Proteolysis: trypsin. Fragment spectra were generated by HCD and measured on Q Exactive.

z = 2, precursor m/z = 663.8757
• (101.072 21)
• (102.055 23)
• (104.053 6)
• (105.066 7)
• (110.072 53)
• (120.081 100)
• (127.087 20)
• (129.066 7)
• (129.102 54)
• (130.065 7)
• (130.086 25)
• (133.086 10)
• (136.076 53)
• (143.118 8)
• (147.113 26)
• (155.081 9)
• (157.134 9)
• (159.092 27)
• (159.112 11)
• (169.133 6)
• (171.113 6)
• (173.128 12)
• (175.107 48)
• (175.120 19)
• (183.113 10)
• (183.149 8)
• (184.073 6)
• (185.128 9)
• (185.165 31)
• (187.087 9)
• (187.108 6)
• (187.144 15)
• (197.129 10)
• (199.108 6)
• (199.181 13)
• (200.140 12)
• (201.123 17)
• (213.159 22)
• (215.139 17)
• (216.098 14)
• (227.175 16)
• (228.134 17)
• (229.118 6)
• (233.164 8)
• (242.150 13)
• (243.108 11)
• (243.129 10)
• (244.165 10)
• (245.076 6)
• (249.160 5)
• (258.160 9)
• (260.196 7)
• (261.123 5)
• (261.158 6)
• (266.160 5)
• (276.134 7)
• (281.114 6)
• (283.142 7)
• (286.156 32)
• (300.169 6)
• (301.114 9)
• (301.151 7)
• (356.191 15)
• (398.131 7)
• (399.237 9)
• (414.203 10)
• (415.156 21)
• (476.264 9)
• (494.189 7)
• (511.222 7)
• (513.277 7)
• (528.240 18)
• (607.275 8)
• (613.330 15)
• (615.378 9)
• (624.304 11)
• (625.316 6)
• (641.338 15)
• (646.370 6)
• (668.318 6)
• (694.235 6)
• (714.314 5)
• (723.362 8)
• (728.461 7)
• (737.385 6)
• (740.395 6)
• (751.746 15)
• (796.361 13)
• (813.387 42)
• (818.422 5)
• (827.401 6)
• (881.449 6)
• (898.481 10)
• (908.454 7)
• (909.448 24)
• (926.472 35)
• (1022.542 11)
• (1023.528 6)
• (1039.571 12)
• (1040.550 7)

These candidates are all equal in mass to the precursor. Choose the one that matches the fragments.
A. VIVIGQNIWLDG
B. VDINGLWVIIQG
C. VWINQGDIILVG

Best fit: C
b and y ions matched in the spectrum: 1 for A, 0 for B and 8 for C.

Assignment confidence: near certain, 99%
What each peak is: {"y2": 175.107, "b2": 286.156, "b3": 399.237, "b4": 513.277, "b5": 641.338, "b7": 813.387, "b8": 926.472, "b9": 1039.571, "b5-17": 624.304, "b7-17": 796.361, "b8-18": 908.454, "b8-17": 909.448, "b9-17": 1022.542, "a2": 258.160, "a8": 898.481, "internal QGD": 301.114, "internal INQ": 356.191, "internal NQGD": 415.156, "Q immonium": 101.072, "W immonium": 159.092}